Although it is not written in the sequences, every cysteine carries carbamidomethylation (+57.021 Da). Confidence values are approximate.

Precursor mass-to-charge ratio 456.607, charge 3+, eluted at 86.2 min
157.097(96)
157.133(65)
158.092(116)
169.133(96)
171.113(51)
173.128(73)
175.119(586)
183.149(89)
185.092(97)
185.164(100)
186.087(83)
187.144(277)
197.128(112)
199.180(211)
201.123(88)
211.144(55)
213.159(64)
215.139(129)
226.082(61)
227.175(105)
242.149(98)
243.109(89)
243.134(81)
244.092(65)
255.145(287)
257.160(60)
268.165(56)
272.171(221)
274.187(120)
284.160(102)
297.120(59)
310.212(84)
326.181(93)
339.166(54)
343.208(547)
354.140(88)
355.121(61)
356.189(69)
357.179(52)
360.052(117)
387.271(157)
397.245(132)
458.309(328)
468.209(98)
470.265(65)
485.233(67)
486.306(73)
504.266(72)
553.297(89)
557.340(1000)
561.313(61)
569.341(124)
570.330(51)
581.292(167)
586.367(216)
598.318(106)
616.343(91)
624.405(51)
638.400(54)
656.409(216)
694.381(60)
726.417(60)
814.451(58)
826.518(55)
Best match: SPVLLNGTQALVR
Est. probability: 0.99
Modified residues: none; Molecular formula: C60H106N18O18; Monoisotopic mass: 1366.7932 Da; Backbone bonds with an ion: 8 of 12; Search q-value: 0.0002; Measured neutral mass: 1366.799 Da; Order taken from the database: S1-P2, L5-T8
Annotated peaks: 175.119 [y1] | 274.187 [y2] | 387.271 [y3] | 458.309 [y4] | 586.367 [y5] | 185.092 [b2] | 284.160 [b3] | 397.245 [b4] | 158.092 [y1-NH3] | 257.160 [y2-NH3] | 569.341 [y5-NH3] | 157.097 [a2] | 310.212 [internal PVL]
Apparently also in the isolation window: ILENAGLVTIAPR/3 at m/z 456.27, with 227.175 [b2] | 272.171 [y2] | 343.208 [y3] | 557.340 [y5] | 598.318 [b6] | 656.409 [y6] | 826.518 [y8]

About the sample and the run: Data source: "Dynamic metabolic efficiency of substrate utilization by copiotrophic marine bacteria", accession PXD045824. Species in the dataset: Alteromonas macleodii and Ruegeria pomeroyi DSS-3. The sample: strain: DSS-3; material: cells; medium: glucose + acetate. Proteins were cut into peptides with trypsin. For these measurements the instrument was Orbitrap Fusion.